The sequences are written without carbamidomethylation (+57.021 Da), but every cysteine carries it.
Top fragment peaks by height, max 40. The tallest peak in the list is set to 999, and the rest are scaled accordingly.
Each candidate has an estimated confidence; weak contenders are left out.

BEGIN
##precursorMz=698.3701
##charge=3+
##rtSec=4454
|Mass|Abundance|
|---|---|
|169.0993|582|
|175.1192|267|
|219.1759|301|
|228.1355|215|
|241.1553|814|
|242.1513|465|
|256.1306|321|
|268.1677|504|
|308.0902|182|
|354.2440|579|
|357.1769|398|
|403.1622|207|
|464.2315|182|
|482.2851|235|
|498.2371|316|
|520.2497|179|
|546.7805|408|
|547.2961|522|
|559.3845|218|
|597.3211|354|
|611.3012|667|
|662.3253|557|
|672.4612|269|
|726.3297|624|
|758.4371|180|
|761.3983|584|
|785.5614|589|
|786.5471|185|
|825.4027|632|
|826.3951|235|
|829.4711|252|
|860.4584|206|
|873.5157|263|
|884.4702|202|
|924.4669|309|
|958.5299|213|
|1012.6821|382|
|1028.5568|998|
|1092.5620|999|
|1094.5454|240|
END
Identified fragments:
ion	m/z
y_1	175.1192
b_2	241.1553
internal VPA	268.1677
b_3	354.2440
internal LQD	357.1769
y_4	464.2315
y_10++	546.7805
b_5	597.3211
y_5	611.3012
y_6-CH4SO	662.3253
y_6	726.3297
y_7-CH4SO	761.3983
y_7	825.4027
b_8-H2O	884.4702
y_8	924.4669
y_10-CH4SO	1028.5568
y_10	1092.5620
Proposed peptide: [Formyl]-VILQDFTGVPAVVDFAAM[Oxidation]R - 0.90
Modifications: formylation on the N-terminus and oxidation on M18
Elemental formula: C95H149N23O28S
Monoisotopic mass: 2092.0663 Da
Mass error: +10.6 ppm
Bond coverage: 10 of 18
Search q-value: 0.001
Source protein: Cytoplasmic aconitate hydratase (ACO1, P21399)
Location: 83-101
Organism: Homo sapiens
Order taken from the database: V1-I2, Q4-D5, F6-V9, P10-A11, A16-M18

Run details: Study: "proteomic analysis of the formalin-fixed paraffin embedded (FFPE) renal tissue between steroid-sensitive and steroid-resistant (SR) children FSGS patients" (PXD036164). The biological source of the sample is Homo sapiens. Experimental condition: material: kidney biopsy, formalin-fixed paraffin-embedded; clinical group: focal segmental glomerulosclerosis (children). The digest was prepared with trypsin. Run on Q Exactive HF, fragmented with HCD.